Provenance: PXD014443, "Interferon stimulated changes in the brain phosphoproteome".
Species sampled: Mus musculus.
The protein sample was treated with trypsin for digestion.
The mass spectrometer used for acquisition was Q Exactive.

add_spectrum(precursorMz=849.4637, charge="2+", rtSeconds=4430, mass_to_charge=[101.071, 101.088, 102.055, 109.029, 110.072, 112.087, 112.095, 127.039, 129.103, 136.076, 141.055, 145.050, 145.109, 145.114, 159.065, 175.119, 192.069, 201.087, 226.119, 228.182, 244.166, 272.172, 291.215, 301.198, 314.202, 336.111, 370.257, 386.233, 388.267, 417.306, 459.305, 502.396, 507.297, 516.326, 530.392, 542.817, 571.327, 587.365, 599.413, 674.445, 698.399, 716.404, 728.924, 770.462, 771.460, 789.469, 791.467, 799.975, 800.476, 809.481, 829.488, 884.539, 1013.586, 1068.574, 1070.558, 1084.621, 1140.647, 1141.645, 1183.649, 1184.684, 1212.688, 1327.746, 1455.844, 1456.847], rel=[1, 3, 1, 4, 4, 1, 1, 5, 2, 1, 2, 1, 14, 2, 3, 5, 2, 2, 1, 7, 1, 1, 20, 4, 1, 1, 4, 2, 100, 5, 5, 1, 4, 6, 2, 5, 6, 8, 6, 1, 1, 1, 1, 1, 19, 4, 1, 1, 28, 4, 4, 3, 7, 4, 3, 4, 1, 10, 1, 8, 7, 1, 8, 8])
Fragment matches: 291.22: y1; 388.27: y2; 459.31: y3; 516.33: y4; 587.37: y5; 716.40: y6; 829.49: y7; 417.31: b1; 530.39: b2; 370.26: y2-H2O; 698.40: y6-H2O; 1070.56: y10-H3PO4; 1183.65: y11-H3PO4; 599.41: b3-H3PO4; 771.46: b5-H3PO4; 884.54: b6-H3PO4; 1013.59: b7-H3PO4; 507.30: b7-H3PO4++; 1084.62: b8-H3PO4; 542.82: b8-H3PO4++; 1141.65: b9-H3PO4; 571.33: b9-H3PO4++; 1212.69: b10-H3PO4; 502.40: a2; 800.48: precursor-H3PO4++; 201.09: internal EA; 226.12: internal GAP; 102.06: E immonium; 145.11: intact tag
Suggested sequence: [iTRAQ4plex]-K[iTRAQ4plex]LS[Phospho]GDLEAGAPK[iTRAQ4plex]
Confidence: 0.99
Close rivals: none close
Mods: an iTRAQ 4-plex tag on the N-terminus, an iTRAQ 4-plex tag on K1, phosphorylation on S3 and an iTRAQ 4-plex tag on K12; Formula: C63[13C]9H125N17[15N]3O24P; Monoisotopic mass: 1696.9126 Da; Mass error: +0.1 ppm; Share of listed intensity explained: 74%; Backbone bonds with an ion: 9 of 11; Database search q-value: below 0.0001; Precursor neutral mass: 1696.913 Da; Residues whose order the peaks leave open: S3-D5